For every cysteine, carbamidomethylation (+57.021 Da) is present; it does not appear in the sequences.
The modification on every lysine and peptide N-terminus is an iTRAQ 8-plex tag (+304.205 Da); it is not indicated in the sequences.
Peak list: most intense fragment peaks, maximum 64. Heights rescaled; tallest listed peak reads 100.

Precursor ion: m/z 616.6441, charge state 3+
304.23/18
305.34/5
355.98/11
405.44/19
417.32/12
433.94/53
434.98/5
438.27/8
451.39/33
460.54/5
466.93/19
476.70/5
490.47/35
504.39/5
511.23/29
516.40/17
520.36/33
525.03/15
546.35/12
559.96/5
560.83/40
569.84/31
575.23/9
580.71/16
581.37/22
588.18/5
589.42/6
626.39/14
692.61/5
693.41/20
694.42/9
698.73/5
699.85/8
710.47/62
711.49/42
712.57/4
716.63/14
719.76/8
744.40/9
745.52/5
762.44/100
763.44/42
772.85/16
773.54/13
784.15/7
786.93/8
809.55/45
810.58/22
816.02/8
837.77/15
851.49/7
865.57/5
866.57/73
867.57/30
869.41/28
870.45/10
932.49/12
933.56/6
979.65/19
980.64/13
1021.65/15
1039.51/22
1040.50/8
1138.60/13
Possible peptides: {"EYIVGLCM[+31.9898]EIER": 0.90}
Mods: dioxidation on M8
Formula: C72[13C]7H130N19[15N]O26S2
Theoretical neutral mass: 1846.9112 Da
Mass error: -0.4 ppm
Share of listed intensity explained: 51%
Bonds covered: 9 of 11
Source protein: Coatomer subunit alpha (Copa, G3V6T1)
Observed mass: 1846.910 Da
Order not fixed by the main ion series: E1-Y2, C7-M8
What each peak is: 304.23 is y2; 405.44 is b4^2; 417.32 is y3; 433.94 is b5^2; 490.47 is b6^2; 520.36 is y8^2; 546.35 is y4; 569.84 is y9^2; 626.39 is y10^2; 710.47 is b3; 716.63 is b9^2; 772.85 is b10^2; 809.55 is b4; 810.58 is b4 13C; 837.77 is b11^2; 851.49 is y6-H2O; 866.57 is b5; 867.57 is b5 13C; 869.41 is y6; 870.45 is y6 13C; 979.65 is b6; 980.64 is b6 13C; 1039.51 is y8; 1040.50 is y8 13C; 1138.60 is y9

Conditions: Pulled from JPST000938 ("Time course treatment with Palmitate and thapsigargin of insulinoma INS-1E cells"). The origin of the sample is Rattus rattus. Conditions of this sample: material: INS-1E insulinoma cells; strain: INS-1E. Peptides were generated by digestion with trypsin. Acquired on LTQ Orbitrap Velos with CID. Fragment m/z values are accurate only to about 0.5.